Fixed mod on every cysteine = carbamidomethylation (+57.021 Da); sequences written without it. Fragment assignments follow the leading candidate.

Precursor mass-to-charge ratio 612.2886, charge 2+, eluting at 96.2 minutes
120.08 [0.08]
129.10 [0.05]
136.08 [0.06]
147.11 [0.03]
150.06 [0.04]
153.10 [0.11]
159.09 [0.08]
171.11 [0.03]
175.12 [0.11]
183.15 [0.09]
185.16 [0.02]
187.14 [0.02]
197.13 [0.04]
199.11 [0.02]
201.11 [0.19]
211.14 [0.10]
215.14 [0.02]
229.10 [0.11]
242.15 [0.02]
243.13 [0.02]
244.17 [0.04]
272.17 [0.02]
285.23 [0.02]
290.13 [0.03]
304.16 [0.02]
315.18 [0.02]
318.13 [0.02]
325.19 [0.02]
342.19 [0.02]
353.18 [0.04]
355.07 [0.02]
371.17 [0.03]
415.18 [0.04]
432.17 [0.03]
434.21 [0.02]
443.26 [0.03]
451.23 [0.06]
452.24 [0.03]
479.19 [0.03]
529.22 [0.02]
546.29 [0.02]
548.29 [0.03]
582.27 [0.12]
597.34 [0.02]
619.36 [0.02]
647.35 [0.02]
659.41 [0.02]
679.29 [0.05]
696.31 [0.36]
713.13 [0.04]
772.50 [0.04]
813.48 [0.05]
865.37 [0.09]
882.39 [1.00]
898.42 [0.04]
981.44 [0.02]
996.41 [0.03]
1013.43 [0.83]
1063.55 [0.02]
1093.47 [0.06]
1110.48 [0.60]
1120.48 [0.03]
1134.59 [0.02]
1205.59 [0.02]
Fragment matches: y1 = 175.12; y2 = 304.16; y3 = 451.23; y4 = 582.27; y5 = 696.31; y6 = 882.39; y7 = 1013.43; y8 = 1110.48; b2 = 211.14; b3 = 342.19; y3-NH3 = 434.21; y5-NH3 = 679.29; y6-NH3 = 865.37; y7-NH3 = 996.41; a2 = 183.15; internal PM-CO = 201.11; internal PM = 229.10; internal MW-CO = 290.13; internal MW = 318.13; internal PMW = 415.18; internal MWN = 432.17; internal PMWN = 529.22; imm. F = 120.08; imm. W = 159.09
Leading candidate: LPMWNMFER - 0.99
Elemental formula: C56H82N14O13S2 | Bonds covered: 8 of 8 | Protein: Cytosol aminopeptidase (g.22071, A0A1B6F9Z0) | Location: 452-460 | Residues whose order the peaks leave open: none

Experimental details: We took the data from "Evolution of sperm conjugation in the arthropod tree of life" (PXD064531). Spermatostyles microdissected from seminal vesicles, sperm removed, solubilised in Laemmli buffer, separated by SDS-PAGE into 4 slices, in-gel trypsin digestion; nanoLC C18 90 min gradient on Orbitrap Fusion Lumos, data-dependent top-20 CID MS/MS. Experimental condition: organism: Cuerna striata; material: spermatostyles (pooled from several males); extract: SDS-PAGE gel slice, in-gel tryptic digest; fraction: gel slice 3. The digestion used trypsin. Note that the instrument was Orbitrap Fusion Lumos.